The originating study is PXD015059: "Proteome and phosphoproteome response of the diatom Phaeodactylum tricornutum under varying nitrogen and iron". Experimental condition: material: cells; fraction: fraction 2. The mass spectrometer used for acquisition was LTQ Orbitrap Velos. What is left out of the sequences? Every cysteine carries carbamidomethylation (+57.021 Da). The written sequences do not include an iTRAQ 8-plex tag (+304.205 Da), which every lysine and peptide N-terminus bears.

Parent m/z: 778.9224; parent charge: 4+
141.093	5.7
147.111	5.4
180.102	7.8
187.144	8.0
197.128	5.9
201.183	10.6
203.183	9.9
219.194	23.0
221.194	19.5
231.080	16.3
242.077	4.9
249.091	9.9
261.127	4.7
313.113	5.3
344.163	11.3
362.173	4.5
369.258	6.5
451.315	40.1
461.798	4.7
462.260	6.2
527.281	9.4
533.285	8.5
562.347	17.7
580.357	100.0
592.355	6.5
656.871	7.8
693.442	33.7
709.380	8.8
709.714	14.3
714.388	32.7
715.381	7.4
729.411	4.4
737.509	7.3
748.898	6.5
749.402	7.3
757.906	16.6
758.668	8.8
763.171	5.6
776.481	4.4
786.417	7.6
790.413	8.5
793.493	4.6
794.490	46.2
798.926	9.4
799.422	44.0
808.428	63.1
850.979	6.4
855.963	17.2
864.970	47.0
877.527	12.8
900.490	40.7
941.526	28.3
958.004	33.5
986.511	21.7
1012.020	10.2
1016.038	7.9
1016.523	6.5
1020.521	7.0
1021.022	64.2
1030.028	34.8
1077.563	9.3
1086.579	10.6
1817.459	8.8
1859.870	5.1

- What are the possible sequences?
  #1 KGQFNEDSTLADGSLM(ox)TIEK	99%

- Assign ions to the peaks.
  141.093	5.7 n/a
147.111	5.4 n/a
180.102	7.8 n/a
187.144	8.0 n/a
197.128	5.9 n/a
201.183	10.6 n/a
203.183	9.9 n/a
219.194	23.0 n/a
221.194	19.5 n/a
231.080	16.3 int M(ox)T-H2O
242.077	4.9 n/a
249.091	9.9 int M(ox)T
261.127	4.7 int LM(ox)
313.113	5.3 n/a
344.163	11.3 int LM(ox)T-H2O
362.173	4.5 int LM(ox)T
369.258	6.5 b1^2
451.315	40.1 y1
461.798	4.7 b3^2
462.260	6.2 y5-H2O^2
527.281	9.4 n/a
533.285	8.5 n/a
562.347	17.7 y2-H2O
580.357	100.0 y2
592.355	6.5 b5^2
656.871	7.8 b6^2
693.442	33.7 y3
709.380	8.8 n/a
709.714	14.3 n/a
714.388	32.7 b7^2
715.381	7.4 n/a
729.411	4.4 n/a
737.509	7.3 b1
748.898	6.5 b8-H2O^2
749.402	7.3 y11^2
757.906	16.6 b8^2
758.668	8.8 n/a
763.171	5.6 n/a
776.481	4.4 y4-H2O
786.417	7.6 n/a
790.413	8.5 n/a
793.493	4.6 n/a
794.490	46.2 y4
798.926	9.4 n/a
799.422	44.0 b9-H2O^2
808.428	63.1 b9^2
850.979	6.4 n/a
855.963	17.2 b10-H2O^2
864.970	47.0 b10^2
877.527	12.8 y5-CH4SO
900.490	40.7 b11^2
941.526	28.3 y5
958.004	33.5 b12^2
986.511	21.7 b13^2
1012.020	10.2 n/a
1016.038	7.9 n/a
1016.523	6.5 n/a
1020.521	7.0 n/a
1021.022	64.2 b14-H2O^2
1030.028	34.8 b14^2
1077.563	9.3 b15-H2O^2
1086.579	10.6 b15^2
1817.459	8.8 n/a
1859.870	5.1 n/a

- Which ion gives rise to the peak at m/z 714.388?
  The peak at m/z 714.388 is assigned to b7^2, which represents the first 7 residues (KGQFNED), charge 2+.